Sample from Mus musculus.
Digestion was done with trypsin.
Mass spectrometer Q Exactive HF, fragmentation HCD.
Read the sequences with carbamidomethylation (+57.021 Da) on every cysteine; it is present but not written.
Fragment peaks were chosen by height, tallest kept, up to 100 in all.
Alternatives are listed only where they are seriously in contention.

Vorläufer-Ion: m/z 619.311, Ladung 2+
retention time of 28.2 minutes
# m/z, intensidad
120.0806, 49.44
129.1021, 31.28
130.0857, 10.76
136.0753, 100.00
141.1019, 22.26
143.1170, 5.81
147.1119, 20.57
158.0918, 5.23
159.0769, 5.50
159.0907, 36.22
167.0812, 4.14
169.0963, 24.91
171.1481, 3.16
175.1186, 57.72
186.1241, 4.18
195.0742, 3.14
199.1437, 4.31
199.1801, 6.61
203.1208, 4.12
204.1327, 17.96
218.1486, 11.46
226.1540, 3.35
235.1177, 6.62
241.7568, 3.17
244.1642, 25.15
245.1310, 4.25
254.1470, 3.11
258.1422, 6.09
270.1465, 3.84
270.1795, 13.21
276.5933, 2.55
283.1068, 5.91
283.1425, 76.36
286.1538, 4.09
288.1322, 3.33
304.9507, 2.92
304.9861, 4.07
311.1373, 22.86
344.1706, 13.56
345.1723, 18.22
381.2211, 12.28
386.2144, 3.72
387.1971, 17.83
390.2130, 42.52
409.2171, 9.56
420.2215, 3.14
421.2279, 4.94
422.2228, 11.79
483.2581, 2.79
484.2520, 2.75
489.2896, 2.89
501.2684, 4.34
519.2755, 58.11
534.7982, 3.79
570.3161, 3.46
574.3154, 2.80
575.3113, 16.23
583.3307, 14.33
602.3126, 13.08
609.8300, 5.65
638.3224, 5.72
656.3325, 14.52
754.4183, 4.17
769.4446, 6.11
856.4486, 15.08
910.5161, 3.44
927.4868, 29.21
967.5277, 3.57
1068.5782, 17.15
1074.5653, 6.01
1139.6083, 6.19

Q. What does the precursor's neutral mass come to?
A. Taking the proton mass 1.00728 off the m/z and then multiplying by 2 gives 1236.607 Da.

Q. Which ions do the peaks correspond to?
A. imm. F 120.0806, y1-H2O 129.1021, y1-NH3 130.0857, imm. Y 136.0753, y1 147.1119, int. AS 159.0769, int. HP 235.1177, a2 283.1425, b2 311.1373, int. ASIH 409.2171, y4 422.2228, y5-H2O 501.2684, y5 519.2755, y6-H2O 638.3224, y6 656.3325, y8 856.4486, y9 927.4868

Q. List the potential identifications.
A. YFASIHPSSTK
Certainty: 99%

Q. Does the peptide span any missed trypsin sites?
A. It has none.

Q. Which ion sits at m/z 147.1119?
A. m/z 147.1119 is assigned as y1, that is, the last residue (K), charge 1+.

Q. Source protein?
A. Serine/threonine-protein phosphatase 4 regulatory subunit 1 (Ppp4r1, Q8K2V1), residues 928 to 938.

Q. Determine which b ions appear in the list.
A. b2.